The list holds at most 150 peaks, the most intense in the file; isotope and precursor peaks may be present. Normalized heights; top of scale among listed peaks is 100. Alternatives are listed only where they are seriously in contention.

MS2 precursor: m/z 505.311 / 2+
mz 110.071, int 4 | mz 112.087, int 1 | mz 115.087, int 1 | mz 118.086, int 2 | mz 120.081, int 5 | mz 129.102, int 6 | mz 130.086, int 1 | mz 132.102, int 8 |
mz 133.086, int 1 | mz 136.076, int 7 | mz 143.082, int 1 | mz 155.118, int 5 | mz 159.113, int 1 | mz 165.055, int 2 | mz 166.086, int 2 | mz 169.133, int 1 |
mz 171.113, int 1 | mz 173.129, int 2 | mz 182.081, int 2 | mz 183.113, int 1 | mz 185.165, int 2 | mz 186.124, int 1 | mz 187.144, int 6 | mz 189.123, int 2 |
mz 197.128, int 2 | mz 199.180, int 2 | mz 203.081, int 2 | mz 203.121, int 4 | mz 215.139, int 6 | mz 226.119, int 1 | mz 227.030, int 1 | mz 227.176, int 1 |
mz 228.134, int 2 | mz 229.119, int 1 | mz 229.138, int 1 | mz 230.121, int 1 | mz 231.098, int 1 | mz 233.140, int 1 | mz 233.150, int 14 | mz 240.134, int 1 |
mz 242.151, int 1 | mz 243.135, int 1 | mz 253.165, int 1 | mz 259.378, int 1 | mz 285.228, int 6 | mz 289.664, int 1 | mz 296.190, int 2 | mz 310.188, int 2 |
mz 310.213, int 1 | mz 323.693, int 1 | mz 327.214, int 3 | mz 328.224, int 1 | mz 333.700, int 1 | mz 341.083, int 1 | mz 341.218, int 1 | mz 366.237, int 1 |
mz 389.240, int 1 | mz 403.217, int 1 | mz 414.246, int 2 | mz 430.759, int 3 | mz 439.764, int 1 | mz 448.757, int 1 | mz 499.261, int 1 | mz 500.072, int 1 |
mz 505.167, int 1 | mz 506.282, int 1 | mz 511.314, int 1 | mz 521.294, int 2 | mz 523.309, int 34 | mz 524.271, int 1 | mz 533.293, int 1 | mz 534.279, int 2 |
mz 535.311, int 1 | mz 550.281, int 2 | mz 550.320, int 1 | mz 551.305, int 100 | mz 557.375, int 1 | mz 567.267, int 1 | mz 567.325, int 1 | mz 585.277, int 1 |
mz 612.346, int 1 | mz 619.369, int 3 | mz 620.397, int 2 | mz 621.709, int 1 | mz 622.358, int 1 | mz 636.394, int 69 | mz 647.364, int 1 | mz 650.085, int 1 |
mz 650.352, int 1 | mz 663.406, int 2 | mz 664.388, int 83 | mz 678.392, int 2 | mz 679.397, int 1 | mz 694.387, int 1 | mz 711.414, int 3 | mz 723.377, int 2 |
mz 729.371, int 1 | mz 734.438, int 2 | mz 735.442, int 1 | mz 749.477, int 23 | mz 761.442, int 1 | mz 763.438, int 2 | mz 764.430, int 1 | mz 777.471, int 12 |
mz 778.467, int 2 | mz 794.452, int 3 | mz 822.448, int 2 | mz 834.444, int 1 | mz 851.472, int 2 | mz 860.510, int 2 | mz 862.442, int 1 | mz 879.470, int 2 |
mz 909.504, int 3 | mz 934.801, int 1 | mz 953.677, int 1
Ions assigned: {"551.31": "b5", "664.39": "b6", "636.39": "a6", "523.31": "a5", "749.48": "a7", "233.15": "y2", "777.47": "b7", "132.10": "y1", "215.14": "y2-H2O", "110.07": "imm H", "327.21": "b3", "430.76": "b8-H2O++", "534.28": "b5-NH3", "414.25": "b4", "310.19": "b3-NH3", "199.18": "internal-LI-CO", "860.51": "b8-H2O", "533.29": "b5-H2O", "389.24": "b7++", "227.18": "internal-LI", "171.11": "b2", "647.36": "b6-NH3", "323.69": "b6-H2O++", "112.09": "imm R-NH3", "328.22": "y3-H2O", "439.76": "b8++"}
Candidates:
1. GLRSHLITL - 0.99
Modified residues: none
Molecular formula: C45H80N14O12
Calculated monoisotopic mass: 1008.6080 Da
Explained intensity: 72%
Backbone bonds with an ion: 7 of 8
Source protein: Interleukin-1 receptor antagonist protein (IL1RN, P18510)
Residues the ladder does not order: G1-L2

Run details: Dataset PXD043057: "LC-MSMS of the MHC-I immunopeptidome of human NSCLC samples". The sample material stems from Homo sapiens. No protease was used to prepare these peptides. Recorded on orbitrap.